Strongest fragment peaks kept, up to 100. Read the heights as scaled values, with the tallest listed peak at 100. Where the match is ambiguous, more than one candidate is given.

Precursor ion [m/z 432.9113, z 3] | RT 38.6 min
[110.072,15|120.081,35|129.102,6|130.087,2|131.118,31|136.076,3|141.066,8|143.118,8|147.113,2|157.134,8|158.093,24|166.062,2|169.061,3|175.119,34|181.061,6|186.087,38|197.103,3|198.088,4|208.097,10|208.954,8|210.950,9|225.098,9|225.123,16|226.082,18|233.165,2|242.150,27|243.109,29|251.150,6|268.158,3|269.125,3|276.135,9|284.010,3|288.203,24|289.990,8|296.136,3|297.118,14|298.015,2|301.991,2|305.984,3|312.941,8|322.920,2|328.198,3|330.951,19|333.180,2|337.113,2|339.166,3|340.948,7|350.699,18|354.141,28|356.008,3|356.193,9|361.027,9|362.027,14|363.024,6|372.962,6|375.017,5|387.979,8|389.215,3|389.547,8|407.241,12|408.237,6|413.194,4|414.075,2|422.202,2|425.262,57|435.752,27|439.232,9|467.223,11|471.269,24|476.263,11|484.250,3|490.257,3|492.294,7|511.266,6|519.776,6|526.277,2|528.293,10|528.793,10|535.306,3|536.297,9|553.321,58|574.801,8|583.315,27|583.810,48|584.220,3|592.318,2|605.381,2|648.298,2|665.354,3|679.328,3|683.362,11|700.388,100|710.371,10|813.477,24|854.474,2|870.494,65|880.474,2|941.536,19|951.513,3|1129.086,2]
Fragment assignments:
imm(H)	110.072
imm(F)	120.081
y1-NH3	158.093
y1	175.119
internal NA	186.087
b2-NH3	225.123
b2	242.150
internal QN	243.109
internal HL	251.150
internal FQ	276.135
y2	288.203
a3	328.198
b3-NH3	339.166
y5²⁺	350.699
b3	356.193
y6²⁺	407.241
y3-NH3	408.237
internal FQH	413.194
y3	425.262
y7²⁺	435.752
b5-NH3	467.223
y8²⁺	471.269
b5	484.250
y9-NH3²⁺	519.776
internal LFQH	526.277
y9²⁺	528.293
y9²⁺ M+1	528.793
y4-H2O	535.306
y4-NH3	536.297
y4	553.321
y10-NH3²⁺	583.810
y10²⁺	592.318
y5-NH3	683.362
y5	700.388
y6	813.477
y7	870.494
y8	941.536
Top hit: IQNAGLFQHLR (high)
PTMs: none
Calculated mass: 1295.7099 Da
Precursor mass error: +1.7 ppm
Intensity explained: 65%
Bonds covered: 10 of 10
From protein: Zinc finger and SCAN domain-containing protein 31 (ZSCAN31, Q96LW9)
Location: 361-371
Organism: Homo sapiens
Measured neutral mass: 1295.712 Da

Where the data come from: Species sampled: Homo sapiens. Fragmentation: HCD.